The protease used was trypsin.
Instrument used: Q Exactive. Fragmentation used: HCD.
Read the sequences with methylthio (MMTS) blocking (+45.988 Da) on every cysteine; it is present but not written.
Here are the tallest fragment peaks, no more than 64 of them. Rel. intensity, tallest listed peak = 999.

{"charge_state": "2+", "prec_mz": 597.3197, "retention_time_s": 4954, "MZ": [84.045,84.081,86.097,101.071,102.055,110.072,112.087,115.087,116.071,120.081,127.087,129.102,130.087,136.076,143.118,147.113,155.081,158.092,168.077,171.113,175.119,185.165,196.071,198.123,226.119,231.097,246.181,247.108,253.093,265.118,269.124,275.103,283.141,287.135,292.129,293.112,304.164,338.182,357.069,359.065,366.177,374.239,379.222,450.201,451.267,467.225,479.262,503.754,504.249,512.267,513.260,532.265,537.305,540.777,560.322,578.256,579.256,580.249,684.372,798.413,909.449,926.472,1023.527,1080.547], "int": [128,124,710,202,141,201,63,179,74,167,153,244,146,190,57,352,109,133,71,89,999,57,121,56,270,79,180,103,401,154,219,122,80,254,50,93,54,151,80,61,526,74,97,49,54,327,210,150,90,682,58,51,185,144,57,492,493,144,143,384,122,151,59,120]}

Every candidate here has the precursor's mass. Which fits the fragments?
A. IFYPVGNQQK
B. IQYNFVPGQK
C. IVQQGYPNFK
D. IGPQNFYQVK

D
Matching the b and y ions to the spectrum gives 3 for A, 3 for B, 3 for C and 12 for D.

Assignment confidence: secure, 99%
Annotated peaks:
* 86.097 = imm(L/I)
* 512.267 = y(8)^2
* 798.413 = y(6)
* 147.113 = y(1)
* 129.102 = y(1)-18
* 101.071 = imm(Q)
* 136.076 = imm(Y)
* 537.305 = y(4)
* 246.181 = y(2)
* 120.081 = imm(F)
* 926.472 = y(7)
* 503.754 = y(8)-17^2
* 130.087 = y(1)-17
* 540.777 = y(9)^2
* 684.372 = y(5)
* 84.045 = imm(Q-17)
* 84.081 = imm(K-17)
* 909.449 = y(7)-17
* 1080.547 = y(9)
* 171.113 = b(2)
* 283.141 = int. GPQ
* 374.239 = y(3)
* 1023.527 = y(8)
* 143.118 = a(2)
* 532.265 = y(9)-17^2